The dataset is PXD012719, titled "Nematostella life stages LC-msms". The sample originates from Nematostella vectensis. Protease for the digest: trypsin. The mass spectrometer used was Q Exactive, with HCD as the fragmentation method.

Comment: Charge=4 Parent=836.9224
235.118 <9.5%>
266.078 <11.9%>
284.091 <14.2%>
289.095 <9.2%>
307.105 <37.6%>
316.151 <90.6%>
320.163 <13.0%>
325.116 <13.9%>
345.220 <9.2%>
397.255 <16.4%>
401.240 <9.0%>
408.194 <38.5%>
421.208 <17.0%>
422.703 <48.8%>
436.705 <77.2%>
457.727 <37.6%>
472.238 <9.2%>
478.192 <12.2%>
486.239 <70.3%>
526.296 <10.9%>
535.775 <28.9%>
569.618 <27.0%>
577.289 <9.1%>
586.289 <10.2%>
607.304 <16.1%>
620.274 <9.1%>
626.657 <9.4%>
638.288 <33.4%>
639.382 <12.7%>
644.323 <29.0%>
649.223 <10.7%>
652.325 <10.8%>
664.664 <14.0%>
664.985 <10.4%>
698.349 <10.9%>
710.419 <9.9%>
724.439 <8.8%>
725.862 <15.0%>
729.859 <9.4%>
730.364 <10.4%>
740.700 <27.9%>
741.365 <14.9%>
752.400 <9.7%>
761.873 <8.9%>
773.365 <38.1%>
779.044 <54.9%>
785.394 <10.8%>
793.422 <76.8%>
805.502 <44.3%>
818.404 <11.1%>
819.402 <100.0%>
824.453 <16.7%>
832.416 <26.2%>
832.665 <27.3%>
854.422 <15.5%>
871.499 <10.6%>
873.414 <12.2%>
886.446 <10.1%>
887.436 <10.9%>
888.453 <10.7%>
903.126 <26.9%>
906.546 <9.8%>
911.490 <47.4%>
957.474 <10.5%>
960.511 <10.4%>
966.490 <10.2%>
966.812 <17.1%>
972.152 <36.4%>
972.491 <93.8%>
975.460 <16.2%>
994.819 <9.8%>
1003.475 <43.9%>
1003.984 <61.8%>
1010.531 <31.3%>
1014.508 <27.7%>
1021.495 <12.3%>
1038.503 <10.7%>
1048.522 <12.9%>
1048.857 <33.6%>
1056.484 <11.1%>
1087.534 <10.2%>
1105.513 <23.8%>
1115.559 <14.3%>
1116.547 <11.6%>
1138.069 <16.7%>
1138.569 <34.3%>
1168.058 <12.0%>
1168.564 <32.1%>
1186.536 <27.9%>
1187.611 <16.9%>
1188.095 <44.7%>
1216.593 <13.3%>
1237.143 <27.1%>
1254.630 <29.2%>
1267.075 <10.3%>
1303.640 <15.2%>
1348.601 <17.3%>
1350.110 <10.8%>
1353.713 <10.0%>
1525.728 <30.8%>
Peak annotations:
y(18)-NH3++: 972.491
b(8)++: 436.705
b(9)++: 486.239
b(22)+++: 779.044
y(8)+: 911.490
y(21)++ 13C: 1138.569
b(6)+: 638.288
b(22)++ 13C: 1168.564
y(14)+: 1525.728
y(11)+: 1254.630
b(10)++: 535.775
b(21)+++: 740.700
precursor-NH3++++: 832.665
y(23)++: 1237.143
b(16)+++: 569.618
y(25)+++: 903.126
precursor-H2O++++: 832.416
y(22)++: 1187.611
y(7)+: 824.453
y(21)++: 1138.069
y(3)+: 397.255
b(17)+++: 607.304
y(13)-H2O++: 725.862
precursor+++: 1115.559
b(19)+++: 664.664
y(5)+: 639.382
b(22)++: 1168.058
y(4)+: 526.296
b(15)++: 785.394
y(16)++: 888.453
y(20)++: 1087.534
b(11)++: 586.289
y(12)+: 1353.713
y(6)+: 710.419
b(11)-H2O++: 577.289
b(6)-H2O+: 620.274
Ranking:
1. GAVH[Carbamidomethyl]SEPHVVTVNGQHLGDVEDVSNAIEHLK, probability 55%
2. GAVHSE[Carbamidomethyl]PHVVTVNGQHLGDVEDVSNAIEHLK, probability 10%
Too few site-determining ions to place the modification firmly.
Neutral mass: 3343.660 Da